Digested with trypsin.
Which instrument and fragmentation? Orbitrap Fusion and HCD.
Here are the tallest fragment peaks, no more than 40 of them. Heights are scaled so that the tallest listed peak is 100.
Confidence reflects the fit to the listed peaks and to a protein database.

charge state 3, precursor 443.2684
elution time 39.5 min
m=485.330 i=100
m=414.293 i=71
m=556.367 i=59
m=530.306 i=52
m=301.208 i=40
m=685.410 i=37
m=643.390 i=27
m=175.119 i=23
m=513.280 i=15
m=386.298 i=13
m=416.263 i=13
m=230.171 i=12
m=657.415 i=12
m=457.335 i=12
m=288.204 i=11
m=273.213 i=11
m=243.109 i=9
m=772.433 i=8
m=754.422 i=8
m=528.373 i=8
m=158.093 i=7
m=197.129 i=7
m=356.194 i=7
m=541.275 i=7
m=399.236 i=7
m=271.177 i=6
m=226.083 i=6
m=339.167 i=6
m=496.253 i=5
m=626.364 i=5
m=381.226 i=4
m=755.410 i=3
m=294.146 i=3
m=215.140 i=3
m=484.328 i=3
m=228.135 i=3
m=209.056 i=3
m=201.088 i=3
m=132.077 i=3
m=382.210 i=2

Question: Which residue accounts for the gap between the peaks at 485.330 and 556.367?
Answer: The gap comes to 71.037. The residue that fits is alanine (A), residue mass 71.037.

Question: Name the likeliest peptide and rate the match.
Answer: [TMT6plex]-ALAAELNQLR
Estimated confidence: 99%

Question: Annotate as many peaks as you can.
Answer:
158.093: y1-NH3
175.119: y1
201.088: internal AE
228.135: internal LN
230.171: tag ion
243.109: internal NQ
271.177: y2-NH3
273.213: a1
288.204: y2
301.208: b1
356.194: internal LNQ
386.298: a2
399.236: y3-NH3
414.293: b2
416.263: y3
457.335: a3
485.330: b3
513.280: y4-NH3
528.373: a4
530.306: y4
556.367: b4
626.364: y5-NH3
643.390: y5
657.415: a5
685.410: b5
754.422: y6-H2O
755.410: y6-NH3
772.433: y6

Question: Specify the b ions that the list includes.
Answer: b1, b2, b3, b4 and b5.